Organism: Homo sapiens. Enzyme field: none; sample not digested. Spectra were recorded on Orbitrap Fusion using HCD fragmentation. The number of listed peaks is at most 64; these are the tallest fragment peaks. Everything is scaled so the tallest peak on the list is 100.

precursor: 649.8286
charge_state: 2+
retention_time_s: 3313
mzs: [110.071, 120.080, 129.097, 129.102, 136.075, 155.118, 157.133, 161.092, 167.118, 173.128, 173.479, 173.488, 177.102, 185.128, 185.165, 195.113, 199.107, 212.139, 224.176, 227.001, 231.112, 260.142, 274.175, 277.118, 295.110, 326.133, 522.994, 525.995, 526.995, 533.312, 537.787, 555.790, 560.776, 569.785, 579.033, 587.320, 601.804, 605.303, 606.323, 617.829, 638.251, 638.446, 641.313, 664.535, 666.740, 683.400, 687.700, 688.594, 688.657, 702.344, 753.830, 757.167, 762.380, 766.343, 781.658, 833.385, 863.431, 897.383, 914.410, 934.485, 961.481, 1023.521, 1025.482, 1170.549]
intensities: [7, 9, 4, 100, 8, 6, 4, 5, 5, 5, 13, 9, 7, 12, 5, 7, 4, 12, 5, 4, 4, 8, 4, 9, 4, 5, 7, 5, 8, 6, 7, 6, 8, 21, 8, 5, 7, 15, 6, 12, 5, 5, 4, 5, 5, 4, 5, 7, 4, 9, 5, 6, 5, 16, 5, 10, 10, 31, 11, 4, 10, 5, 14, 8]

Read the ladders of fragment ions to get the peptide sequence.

In neutral form, the 2+ precursor at m/z 649.8286 has a mass of 1297.643 Da.

y ions: C-terminus first, starting mass water plus a proton (19.018):
y2 161.092: +142.074 = tentatively A + A
y3 274.175: +113.083 = L/I
y5 533.312: +259.137 = perhaps K + M (order unknown)
y? 1023.521: +490.209 = an unresolved gap
y? 1170.549: +147.028 = M(+15.99)
From the final y ion to the full peptide (MH+): 128.10 = K

b ions in order from the N-terminus, measured from a proton (1.007):
b? 766.343: +765.336 = an unresolved gap
b? 897.383: +131.040 = M
b? 1025.482: +128.099 = K
From the last b ion up to MH+ less water: 255.16 = perhaps R + V (order unknown)

That gives KM[+15.9949](490.209 Da)MKL(142.074 Da); these steps do not settle the rest. L is written for L/I.

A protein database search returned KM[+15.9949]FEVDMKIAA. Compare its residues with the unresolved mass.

FEVD weighs 490.206, for the gap of 490.209.
AA weighs 142.074, for the gap of 142.074.
Calculated mass 1297.641 Da; observed 1297.643 Da.

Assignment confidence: 99%
Matched peaks:
161.092  y2 +AA
274.175  y3 +I
533.312  y5 +MK
1023.521  y9
1170.549  y10 +M[+15.9949]
766.343  b6
897.383  b7 +M
1025.482  b8 +K
569.785  b9++ +I
605.303  b10++ +A
212.139  b2-CH4SO
587.320  b5-CH4SO
702.344  b6-CH4SO
833.385  b7-CH4SO
961.481  b8-CH4SO
560.776  b9-H2O++
617.829  prec-CH4SO++
641.313  prec-NH3++
120.080  imm F